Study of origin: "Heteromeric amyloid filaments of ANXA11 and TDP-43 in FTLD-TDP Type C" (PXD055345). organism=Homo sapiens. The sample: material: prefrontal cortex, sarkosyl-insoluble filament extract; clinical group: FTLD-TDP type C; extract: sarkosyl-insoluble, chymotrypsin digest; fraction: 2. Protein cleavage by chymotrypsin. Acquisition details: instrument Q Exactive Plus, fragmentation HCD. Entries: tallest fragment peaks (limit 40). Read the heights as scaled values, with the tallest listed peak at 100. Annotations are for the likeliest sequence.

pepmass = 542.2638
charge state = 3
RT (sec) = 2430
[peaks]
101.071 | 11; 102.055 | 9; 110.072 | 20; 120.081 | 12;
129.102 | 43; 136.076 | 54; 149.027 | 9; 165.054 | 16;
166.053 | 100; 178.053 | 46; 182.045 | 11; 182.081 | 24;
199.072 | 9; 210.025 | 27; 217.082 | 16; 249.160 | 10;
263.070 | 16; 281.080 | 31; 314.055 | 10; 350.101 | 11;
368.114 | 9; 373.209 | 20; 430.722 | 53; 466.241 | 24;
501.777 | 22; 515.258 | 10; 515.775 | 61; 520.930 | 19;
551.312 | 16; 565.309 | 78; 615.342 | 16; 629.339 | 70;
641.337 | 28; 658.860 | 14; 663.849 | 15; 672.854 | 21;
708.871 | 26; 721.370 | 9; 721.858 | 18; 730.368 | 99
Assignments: y1 +M(ox) (166.053), y2 +D (281.080), y3 +S (368.114), b6++ (373.209), b7++ +D (430.722), b8++ +A (466.241), b9++ +V (515.775), b10++ +V (565.309), b11++ +Q (629.339), b12++ +S (672.854), b13++ +D (730.368), y1-CH4SO (102.055), y2-CH4SO (217.082), y2-H2O (263.070), y3-H2O (350.101), b12-H2O++ (663.849), b13-NH3++ (721.858), precursor-CH4SO+++ (520.930), imm Q (101.071), imm F (120.081)
Potential peptides:
* IGRRFDDAVVQSDM(ox) [99%]
Modifications: oxidation on M14
Formula: C67H109N21O24S
Theoretical neutral mass: 1623.7675 Da
Matched intensity: 62%
Bond coverage: 8 of 13
Protein's organism: Homo sapiens
Termini: one end was not made by the enzyme
Order not shown by the fragments: I1-D6